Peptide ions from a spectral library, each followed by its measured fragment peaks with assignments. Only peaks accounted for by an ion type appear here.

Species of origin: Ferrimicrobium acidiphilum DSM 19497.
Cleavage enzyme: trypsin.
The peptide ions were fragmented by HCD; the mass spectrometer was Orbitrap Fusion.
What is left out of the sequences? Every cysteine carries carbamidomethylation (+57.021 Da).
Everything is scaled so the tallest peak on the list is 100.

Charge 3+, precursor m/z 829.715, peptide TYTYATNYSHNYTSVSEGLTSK
```
234.145 = 3 [y2]
237.124 = 75 [a2]
265.119 = 35 [b2]
335.193 = 5 [y3]
336.157 = 3 [internal-TYA]
348.156 = 6 [b3-H2O]
366.167 = 12 [b3]
448.280 = 2 [y4]
505.300 = 8 [y5]
511.219 = 6 [b4-H2O]
582.258 = 3 [b5-H2O]
600.266 = 2 [b5]
634.342 = 4 [y6]
649.773 = 3 [b11-H2O^2]
711.851 = 5 [y13^2]
721.373 = 17 [y7]
755.365 = 5 [y14^2]
820.443 = 7 [y8]
823.715 = 17 [precursor-H2O^3]
824.048 = 36 [precursor-NH3^3]
836.897 = 5 [y15^2]
893.915 = 10 [y16^2]
907.473 = 16 [y9]
935.927 = 5 [y17-NH3^2]
944.442 = 36 [y17^2]
970.951 = 6 [y18-H2O^2]
971.451 = 9 [y18-NH3^2]
979.960 = 48 [y18^2]
1008.523 = 15 [y10]
1052.987 = 11 [y19-NH3^2]
1061.492 = 47 [y19^2]
1103.012 = 10 [y20-H2O^2]
1103.509 = 20 [y20-NH3^2]
1112.015 = 100 [y20^2]
1171.578 = 6 [y11]
1193.542 = 3 [y21^2]
1285.620 = 9 [y12]
1422.678 = 4 [y13]
1509.717 = 6 [y14]
```
Match confidence: very strong

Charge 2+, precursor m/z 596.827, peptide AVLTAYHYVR
```
143.118 = 28 [a2]
171.113 = 31 [b2]
455.234 = 32 [y7^2]
511.777 = 73 [y8^2]
574.314 = 20 [y4]
737.373 = 43 [y5]
808.412 = 44 [y6]
909.460 = 100 [y7]
1022.542 = 81 [y8]
```
Match confidence: very strong

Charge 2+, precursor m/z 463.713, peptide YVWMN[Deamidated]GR
```
136.075 = 63 [immonium Y]
158.092 = 1 [y1-NH3]
159.091 = 20 [immonium W]
175.119 = 4 [y1]
215.115 = 1 [y2-NH3]
232.141 = 41 [y2]
235.144 = 70 [a2]
263.139 = 9 [b2]
286.155 = 2 [internal-VW]
324.134 = 17 [y5-NH3^2]
330.141 = 5 [y3-NH3]
332.646 = 3 [y5^2]
347.167 = 24 [y3]
449.219 = 1 [b3]
461.184 = 2 [y4-NH3]
478.208 = 27 [y4]
647.261 = 3 [y5-NH3]
664.288 = 100 [y5]
763.356 = 12 [y6]
```
Match confidence: very strong

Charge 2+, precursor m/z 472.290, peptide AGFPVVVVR
```
120.080 = 58 [immonium F]
129.065 = 2 [b2]
169.133 = 13 [internal-PV-CO]
175.118 = 4 [y1]
197.128 = 15 [internal-PV]
245.129 = 2 [internal-FP]
274.187 = 3 [y2]
276.134 = 4 [b3]
296.196 = 3 [internal-PVV]
334.726 = 88 [y6^2]
373.256 = 7 [y3]
395.263 = 2 [internal-PVVV]
408.260 = 9 [y7^2]
571.393 = 25 [y5]
668.445 = 100 [y6]
815.514 = 2 [y7]
872.530 = 2 [y8]
```
Match confidence: very strong